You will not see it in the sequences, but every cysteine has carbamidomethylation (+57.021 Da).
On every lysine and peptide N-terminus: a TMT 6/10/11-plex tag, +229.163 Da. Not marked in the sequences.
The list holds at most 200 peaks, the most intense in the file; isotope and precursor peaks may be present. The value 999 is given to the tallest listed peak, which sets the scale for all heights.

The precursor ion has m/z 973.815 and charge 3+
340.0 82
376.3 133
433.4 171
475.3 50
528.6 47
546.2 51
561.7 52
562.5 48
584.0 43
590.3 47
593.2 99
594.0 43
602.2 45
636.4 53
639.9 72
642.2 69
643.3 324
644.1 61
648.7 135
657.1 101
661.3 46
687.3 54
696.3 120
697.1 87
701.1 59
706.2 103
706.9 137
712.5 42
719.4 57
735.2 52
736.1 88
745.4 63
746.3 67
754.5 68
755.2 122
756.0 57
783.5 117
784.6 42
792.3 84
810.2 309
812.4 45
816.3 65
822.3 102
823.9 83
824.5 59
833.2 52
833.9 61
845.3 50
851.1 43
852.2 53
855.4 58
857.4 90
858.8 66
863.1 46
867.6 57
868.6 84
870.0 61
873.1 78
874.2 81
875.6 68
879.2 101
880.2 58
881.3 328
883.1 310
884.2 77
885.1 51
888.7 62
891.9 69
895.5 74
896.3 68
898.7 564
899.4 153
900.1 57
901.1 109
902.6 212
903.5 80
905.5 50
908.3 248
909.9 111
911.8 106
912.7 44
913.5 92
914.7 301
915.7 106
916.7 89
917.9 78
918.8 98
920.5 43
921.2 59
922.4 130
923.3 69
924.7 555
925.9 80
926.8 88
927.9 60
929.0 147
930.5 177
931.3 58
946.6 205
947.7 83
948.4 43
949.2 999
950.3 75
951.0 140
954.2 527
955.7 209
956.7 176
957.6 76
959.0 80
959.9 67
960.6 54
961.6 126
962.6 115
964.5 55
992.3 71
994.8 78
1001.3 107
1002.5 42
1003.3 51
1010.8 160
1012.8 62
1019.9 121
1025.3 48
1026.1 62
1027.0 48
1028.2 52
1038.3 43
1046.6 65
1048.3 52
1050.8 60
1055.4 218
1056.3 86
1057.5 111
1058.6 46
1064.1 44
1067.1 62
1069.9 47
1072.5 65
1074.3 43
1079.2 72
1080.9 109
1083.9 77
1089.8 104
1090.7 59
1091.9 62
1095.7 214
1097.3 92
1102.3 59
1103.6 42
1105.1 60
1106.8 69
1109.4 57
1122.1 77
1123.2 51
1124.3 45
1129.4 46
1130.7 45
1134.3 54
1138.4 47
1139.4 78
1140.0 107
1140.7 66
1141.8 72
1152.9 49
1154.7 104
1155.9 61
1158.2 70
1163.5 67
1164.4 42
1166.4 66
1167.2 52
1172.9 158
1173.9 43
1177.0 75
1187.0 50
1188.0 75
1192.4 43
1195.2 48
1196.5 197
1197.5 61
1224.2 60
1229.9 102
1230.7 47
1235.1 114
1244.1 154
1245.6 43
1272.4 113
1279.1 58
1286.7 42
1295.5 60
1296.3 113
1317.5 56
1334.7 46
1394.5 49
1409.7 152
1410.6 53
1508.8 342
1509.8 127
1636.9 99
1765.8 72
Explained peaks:
  376.3 y1
  433.4 y2
  643.3 y4
  881.3 y6
  1097.3 y8
  1154.7 y9
  706.2 y11++
  822.3 b5
  1095.7 b8
  1409.7 b11
  1508.8 b12
  755.2 b12++
  1636.9 b13
  883.1 b14++
  911.8 b15++
  955.7 b16++
  1019.9 b17++
  1055.4 b18++
  1244.1 b21++
  712.5 y5-H3PO4
  783.5 y6-H3PO4
  946.6 b16-H2O++
  1235.1 b21-H2O++
  593.2 b3 or y10-H3PO4++
  810.2 y5 or b13-H2O++
  644.1 y4 M+1
  784.6 y6-H3PO4 M+1
  1155.9 y9 M+1
  1410.6 b11 M+1
  1509.8 b12 M+1
Best match: SIYTQSGENSLVQEGSEAS[+79.9663]PIGK
Assignment confidence: 99%
Lower-ranked matches: none close
Chemical formula: C116[13C]8H202N29[15N]2O47P | Theoretical neutral mass: 2918.4316 Da | Share of listed intensity explained: 23% | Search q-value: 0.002 | Protein: Ribosomal biogenesis protein LAS1L (LAS1L, Q9Y4W2) | Protein positions: 505-527 | Precursor neutral mass: 2918.423 Da | Cleavage: one end was not made by the enzyme

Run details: Sample origin: Homo sapiens. Conditions of this sample: strain: HEK293T; material: cells; extract: phosphopeptide enrichment (Fe-NTA); fraction: 5. Enzymatic digestion was performed using trypsin. MS2 spectra: CID, acquired on Orbitrap Fusion Lumos. Fragment m/z values are accurate only to about 0.5.